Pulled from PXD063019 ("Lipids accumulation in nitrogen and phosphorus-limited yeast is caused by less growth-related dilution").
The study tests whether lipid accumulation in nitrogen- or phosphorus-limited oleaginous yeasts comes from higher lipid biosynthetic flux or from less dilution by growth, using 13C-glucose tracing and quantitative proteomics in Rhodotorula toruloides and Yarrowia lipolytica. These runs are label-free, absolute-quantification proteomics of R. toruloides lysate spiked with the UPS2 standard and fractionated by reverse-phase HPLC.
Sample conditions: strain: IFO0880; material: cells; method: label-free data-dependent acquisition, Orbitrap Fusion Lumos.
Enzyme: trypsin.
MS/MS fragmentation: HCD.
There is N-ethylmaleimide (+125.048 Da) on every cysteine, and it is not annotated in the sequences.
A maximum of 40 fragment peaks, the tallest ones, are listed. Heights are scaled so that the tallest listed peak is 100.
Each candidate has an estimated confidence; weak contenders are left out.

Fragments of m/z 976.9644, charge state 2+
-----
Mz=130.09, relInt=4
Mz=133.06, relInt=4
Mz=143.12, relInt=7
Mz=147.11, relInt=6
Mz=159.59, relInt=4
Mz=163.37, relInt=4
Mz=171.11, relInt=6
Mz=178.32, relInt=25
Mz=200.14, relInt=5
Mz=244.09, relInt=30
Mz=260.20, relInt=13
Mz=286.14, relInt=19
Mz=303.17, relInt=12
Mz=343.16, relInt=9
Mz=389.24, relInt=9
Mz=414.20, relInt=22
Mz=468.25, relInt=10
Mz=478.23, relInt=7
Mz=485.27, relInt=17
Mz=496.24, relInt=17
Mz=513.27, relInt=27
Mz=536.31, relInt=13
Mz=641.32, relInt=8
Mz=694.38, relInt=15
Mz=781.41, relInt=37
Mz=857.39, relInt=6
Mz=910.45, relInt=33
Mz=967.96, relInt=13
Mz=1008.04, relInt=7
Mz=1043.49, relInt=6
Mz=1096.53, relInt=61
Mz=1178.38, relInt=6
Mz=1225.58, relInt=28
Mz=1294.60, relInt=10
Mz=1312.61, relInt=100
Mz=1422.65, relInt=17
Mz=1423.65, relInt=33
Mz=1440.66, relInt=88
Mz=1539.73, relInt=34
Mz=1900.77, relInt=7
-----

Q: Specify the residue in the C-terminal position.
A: K (lysine).

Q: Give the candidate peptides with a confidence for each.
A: GLDQVQSEWESGTFEIK (99%)

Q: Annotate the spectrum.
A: y1 147.11, y2 260.20, y3 389.24, y4 536.31, y6 694.38, y7 781.41, y8 910.45, y9 1096.53, y10 1225.58, y11 1312.61, y12 1440.66, y13 1539.73, b2 171.11, b3 286.14, b4 414.20, b5 513.27, b6 641.32, b8 857.39, b9 1043.49, y1-NH3 130.09, y11-H2O 1294.60, y12-H2O 1422.65, y12-NH3 1423.65, b5-NH3 496.24, a2 143.12, a5 485.27, precursor-H2O++ 967.96, int DQ 244.09, int DQV 343.16